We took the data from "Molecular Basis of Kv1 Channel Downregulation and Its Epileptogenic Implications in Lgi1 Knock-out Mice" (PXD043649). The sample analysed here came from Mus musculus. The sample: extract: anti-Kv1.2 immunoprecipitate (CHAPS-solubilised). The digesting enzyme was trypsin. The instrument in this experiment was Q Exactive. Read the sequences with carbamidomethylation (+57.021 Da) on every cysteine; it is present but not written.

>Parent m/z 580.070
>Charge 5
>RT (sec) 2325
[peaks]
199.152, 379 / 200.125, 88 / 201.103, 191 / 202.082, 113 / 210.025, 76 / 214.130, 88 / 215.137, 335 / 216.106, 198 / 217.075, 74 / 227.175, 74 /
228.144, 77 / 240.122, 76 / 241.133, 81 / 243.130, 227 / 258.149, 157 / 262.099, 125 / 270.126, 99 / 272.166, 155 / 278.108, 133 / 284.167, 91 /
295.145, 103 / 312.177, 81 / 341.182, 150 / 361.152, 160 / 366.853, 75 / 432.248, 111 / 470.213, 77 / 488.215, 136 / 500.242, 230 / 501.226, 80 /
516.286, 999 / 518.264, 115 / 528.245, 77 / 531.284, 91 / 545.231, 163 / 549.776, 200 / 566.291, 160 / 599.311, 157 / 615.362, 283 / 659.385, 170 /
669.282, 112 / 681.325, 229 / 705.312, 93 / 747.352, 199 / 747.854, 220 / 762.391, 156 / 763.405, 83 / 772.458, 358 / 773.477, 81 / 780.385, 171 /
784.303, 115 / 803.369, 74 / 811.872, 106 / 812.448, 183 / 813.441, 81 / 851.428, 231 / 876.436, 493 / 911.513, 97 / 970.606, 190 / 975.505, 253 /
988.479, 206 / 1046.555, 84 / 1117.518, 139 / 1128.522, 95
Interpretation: VESQGEM(ox)IDRIEYNVEHAVDYVER (highly likely, 90%)
Modified residues: oxidation on M7 | Monoisotopic mass: 2895.3345 Da | Backbone bonds with an ion: 8 of 23 | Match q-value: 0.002 | Taxon: Mus musculus | Neutral mass: 2895.314 Da | Peptide ends: one end was not made by the enzyme | Order not shown by the fragments: V1-G5, E6-I11, Y13-V15, V19-D20, Y21-R24
Interpreted peaks:
501.226  b5
566.291  y4
747.352  y12^2
747.854  y12^2 isotope
780.385  y6
811.872  y13^2
851.428  y7
988.479  y8
1117.518  y9